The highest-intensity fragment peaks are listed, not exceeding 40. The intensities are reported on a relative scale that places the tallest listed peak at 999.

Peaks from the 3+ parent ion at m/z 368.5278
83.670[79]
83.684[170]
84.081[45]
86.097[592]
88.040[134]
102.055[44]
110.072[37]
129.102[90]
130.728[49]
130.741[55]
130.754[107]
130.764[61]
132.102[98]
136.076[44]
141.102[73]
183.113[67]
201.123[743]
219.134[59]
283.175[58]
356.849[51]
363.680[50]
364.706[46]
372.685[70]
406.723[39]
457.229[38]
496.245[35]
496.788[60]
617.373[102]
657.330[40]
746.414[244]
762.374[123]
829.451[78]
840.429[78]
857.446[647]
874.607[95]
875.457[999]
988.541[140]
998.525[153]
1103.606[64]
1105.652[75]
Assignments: imm(K-NH3) (84.081), imm(L/I) (86.097), a(1) (88.040), imm(E) (102.055), y(1) (132.102), a(2) (201.123), y(2) (219.134), y(6)-H2O²⁺ (364.706), y(5) (617.373), y(6) (746.414), y(7)-H2O (857.446), y(7) (875.457), y(8) (988.541)
Top candidate: DLEERKNSL (99%)
Calculated monoisotopic mass: 1102.5619 Da
Precursor error: -0.3 ppm
Bonds covered: 6 of 8
Source protein: Gem-associated protein 6 (GEMIN6, Q8WXD5)
Organism: Homo sapiens

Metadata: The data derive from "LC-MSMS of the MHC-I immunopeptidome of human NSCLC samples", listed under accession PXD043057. Species sampled: Homo sapiens. Conditions of this sample: material: lung tumor tissue; clinical group: non-small cell lung carcinoma; extract: MHC class I immunoprecipitation (W6/32), eluted peptides. The spectra come from peptides that were not subjected to protease digestion. The spectra were recorded on orbitrap.